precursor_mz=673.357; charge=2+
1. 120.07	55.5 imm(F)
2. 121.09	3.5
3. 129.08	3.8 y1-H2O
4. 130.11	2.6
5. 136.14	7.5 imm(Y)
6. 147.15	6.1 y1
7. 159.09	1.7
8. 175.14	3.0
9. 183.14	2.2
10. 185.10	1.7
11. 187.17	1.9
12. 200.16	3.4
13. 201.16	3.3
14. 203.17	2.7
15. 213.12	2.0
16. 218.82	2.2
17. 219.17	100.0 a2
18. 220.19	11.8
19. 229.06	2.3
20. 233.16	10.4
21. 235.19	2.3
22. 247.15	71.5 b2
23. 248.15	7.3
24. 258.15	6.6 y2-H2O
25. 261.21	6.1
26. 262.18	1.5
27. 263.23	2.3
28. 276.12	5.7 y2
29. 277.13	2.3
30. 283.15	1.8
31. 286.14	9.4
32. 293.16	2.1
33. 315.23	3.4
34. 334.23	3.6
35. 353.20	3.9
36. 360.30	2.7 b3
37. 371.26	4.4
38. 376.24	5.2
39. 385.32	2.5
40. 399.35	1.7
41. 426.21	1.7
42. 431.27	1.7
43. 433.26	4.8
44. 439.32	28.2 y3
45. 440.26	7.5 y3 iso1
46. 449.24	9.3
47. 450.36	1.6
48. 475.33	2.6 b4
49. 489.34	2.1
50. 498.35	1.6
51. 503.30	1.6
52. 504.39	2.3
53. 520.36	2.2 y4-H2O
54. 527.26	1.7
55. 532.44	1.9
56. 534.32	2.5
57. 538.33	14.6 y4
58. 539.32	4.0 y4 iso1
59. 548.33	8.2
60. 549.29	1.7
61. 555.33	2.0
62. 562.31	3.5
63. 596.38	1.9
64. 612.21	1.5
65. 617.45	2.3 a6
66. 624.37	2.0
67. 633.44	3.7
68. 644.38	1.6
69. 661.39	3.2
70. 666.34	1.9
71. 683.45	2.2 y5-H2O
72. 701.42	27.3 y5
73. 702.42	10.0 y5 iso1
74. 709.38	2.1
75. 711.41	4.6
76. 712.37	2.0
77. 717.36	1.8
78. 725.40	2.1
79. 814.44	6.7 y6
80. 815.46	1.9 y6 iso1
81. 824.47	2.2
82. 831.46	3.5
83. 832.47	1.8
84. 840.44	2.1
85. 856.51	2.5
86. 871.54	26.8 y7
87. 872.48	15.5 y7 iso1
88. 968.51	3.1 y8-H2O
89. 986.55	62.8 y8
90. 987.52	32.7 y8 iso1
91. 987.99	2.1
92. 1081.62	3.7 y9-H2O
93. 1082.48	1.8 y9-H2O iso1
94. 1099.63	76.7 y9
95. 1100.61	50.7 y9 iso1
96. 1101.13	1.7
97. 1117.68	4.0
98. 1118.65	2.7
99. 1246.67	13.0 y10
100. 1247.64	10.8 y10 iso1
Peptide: VFLDGIYVYEK, probability 99%
Formula: C66H96N12O18
Bonds covered: 10 of 10
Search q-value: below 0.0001
Measured neutral mass: 1344.699 Da
Residues the ladder does not order: none

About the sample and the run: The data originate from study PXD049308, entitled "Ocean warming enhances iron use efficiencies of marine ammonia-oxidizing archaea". The sample material stems from Nitrosopumilus maritimus SCM1. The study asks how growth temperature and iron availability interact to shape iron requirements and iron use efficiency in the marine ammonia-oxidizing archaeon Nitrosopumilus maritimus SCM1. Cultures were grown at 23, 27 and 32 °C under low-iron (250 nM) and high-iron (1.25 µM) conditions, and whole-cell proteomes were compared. The sample: strain: SCM1; material: whole cells; medium: trace metal clean medium with 1 mM ammonia. Enzyme used for proteolysis: trypsin. Run on Orbitrap Fusion. Expect fragment mass errors of up to 0.5 m/z.